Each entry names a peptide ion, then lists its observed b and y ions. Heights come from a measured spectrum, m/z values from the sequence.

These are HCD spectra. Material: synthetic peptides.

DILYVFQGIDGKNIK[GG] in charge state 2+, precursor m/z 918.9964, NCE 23
<peaks>
229.118 ... 1200 (b2)
261.156 ... 5601 (y1)
342.202 ... 5098 (b3)
374.240 ... 1000 (y2)
488.283 ... 1300 (y3)
505.266 ... 6001 (b4)
604.334 ... 5601 (b5)
616.378 ... 500 (y4)
617.333 ... 600 (y10(2+))
673.399 ... 2900 (y5)
748.399 ... 3501 (y12(2+))
751.403 ... 2200 (b6)
788.426 ... 10000 (y6)
804.941 ... 3101 (y13(2+))
879.461 ... 2000 (b7)
901.510 ... 3201 (y7)
936.483 ... 3301 (b8)
958.532 ... 8101 (y8)
1049.567 ... 3601 (b9)
1086.590 ... 2700 (y9)
1233.659 ... 7798 (y10)
1332.727 ... 3501 (y11)
1463.753 ... 1100 (b13)
1495.790 ... 900 (y12)
1576.837 ... 3401 (b14)
</peaks>

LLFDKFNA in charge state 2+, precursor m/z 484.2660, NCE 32
<peaks>
227.175 ... 4800 (b2)
351.166 ... 800 (y3)
371.182 ... 700 (y6(2+))
479.261 ... 2800 (y4)
594.288 ... 3301 (y5)
741.357 ... 10000 (y6)
854.441 ... 1600 (y7)
</peaks>

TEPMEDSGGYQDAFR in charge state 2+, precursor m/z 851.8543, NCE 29
<peaks>
175.119 ... 300 (y1)
231.098 ... 800 (b2)
322.187 ... 200 (y2)
328.150 ... 200 (b3)
393.224 ... 600 (y3)
508.251 ... 400 (y4)
636.310 ... 500 (y5)
688.283 ... 200 (y12(2+))
736.809 ... 10000 (y13(2+))
799.373 ... 400 (y6)
856.395 ... 700 (y7)
913.416 ... 1300 (y8)
1000.448 ... 1700 (y9)
1115.475 ... 1899 (y10)
1244.518 ... 2300 (y11)
1375.558 ... 800 (y12)
1472.611 ... 1100 (y13)
</peaks>

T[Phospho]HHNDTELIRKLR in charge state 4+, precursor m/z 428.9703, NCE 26
<peaks>
175.119 ... 600 (y1)
266.861 ... 200 (y6(3+))
286.703 ... 200 (y4(2+))
343.245 ... 1000 (y5(2+))
343.557 ... 600 (y8(3+))
381.900 ... 200 (y9(3+))
399.787 ... 7500 (y6(2+))
416.298 ... 300 (y3)
419.914 ... 200 (y10(3+))
464.309 ... 9502 (y7(2+))
465.600 ... 1500 (y11(3+))
511.287 ... 3201 (y12(3+))
514.832 ... 10000 (y8(2+))
572.346 ... 3301 (y9(2+))
629.367 ... 1801 (y10(2+))
697.897 ... 200 (y11(2+))
</peaks>

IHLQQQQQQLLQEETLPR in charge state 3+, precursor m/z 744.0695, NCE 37
<peaks>
175.119 ... 2100 (y1)
251.150 ... 5601 (b2)
272.172 ... 5898 (y2)
310.679 ... 900 (b5(2+))
364.234 ... 3899 (b3)
374.709 ... 1100 (b6(2+))
385.256 ... 1700 (y3)
438.738 ... 1801 (b7(2+))
486.303 ... 4099 (y4)
492.293 ... 3301 (b4)
502.767 ... 1600 (b8(2+))
566.797 ... 1801 (b9(2+))
615.346 ... 4099 (y5)
620.352 ... 3301 (b5)
744.389 ... 10000 (y6)
748.410 ... 3601 (b6)
872.447 ... 8501 (y7)
876.469 ... 3101 (b7)
985.531 ... 7300 (y8)
1004.527 ... 1899 (b8)
1098.615 ... 3601 (y9)
1132.586 ... 1700 (b9)
1226.674 ... 1500 (y10)
1245.670 ... 700 (b10)
1354.733 ... 500 (y11)
1358.754 ... 300 (b11)
</peaks>

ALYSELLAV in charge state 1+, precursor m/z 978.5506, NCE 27
<peaks>
185.128 ... 500 (b2)
189.123 ... 200 (y2)
302.207 ... 200 (y3)
348.192 ... 900 (b3)
435.224 ... 600 (b4)
544.334 ... 100 (y5)
564.266 ... 4099 (b5)
677.350 ... 10000 (b6)
790.435 ... 4800 (b7)
861.472 ... 2700 (b8)
</peaks>

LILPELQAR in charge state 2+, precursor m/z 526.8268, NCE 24
<peaks>
227.175 ... 6802 (b2)
340.259 ... 1801 (b3)
357.201 ... 3999 (y6(2+))
374.215 ... 100 (y3)
413.743 ... 5898 (y7(2+))
487.299 ... 200 (y4)
616.341 ... 300 (y5)
713.394 ... 10000 (y6)
826.478 ... 3701 (y7)
939.562 ... 200 (y8)
</peaks>

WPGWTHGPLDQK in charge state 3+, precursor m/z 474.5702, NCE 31
<peaks>
147.113 ... 2966 (y1)
275.171 ... 7471 (y2)
284.139 ... 330 (b2)
300.671 ... 549 (y5(2+))
341.161 ... 1648 (b3)
390.198 ... 2747 (y3)
397.711 ... 2637 (y7(2+))
448.235 ... 2307 (y8(2+))
503.282 ... 659 (y4)
541.275 ... 1428 (y9(2+))
569.786 ... 3406 (y10(2+))
574.270 ... 330 (b10(2+))
600.335 ... 3186 (y5)
618.312 ... 10000 (y11(2+))
638.299 ... 989 (b11(2+))
657.357 ... 9888 (y6)
794.416 ... 4834 (y7)
895.463 ... 3186 (y8)
1081.542 ... 330 (y9)
1138.564 ... 659 (y10)
</peaks>

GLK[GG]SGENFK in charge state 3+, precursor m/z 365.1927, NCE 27
<peaks>
147.113 ... 1600 (y1)
171.113 ... 3201 (b2)
207.129 ... 400 (b3(2+))
250.645 ... 100 (b4(2+))
294.181 ... 2100 (y2)
341.164 ... 400 (y6(2+))
408.224 ... 2500 (y3)
413.251 ... 1100 (b3)
462.233 ... 2600 (y7(2+))
500.283 ... 200 (b4)
518.775 ... 100 (y8(2+))
537.267 ... 1600 (y4)
594.288 ... 5898 (y5)
681.320 ... 10000 (y6)
</peaks>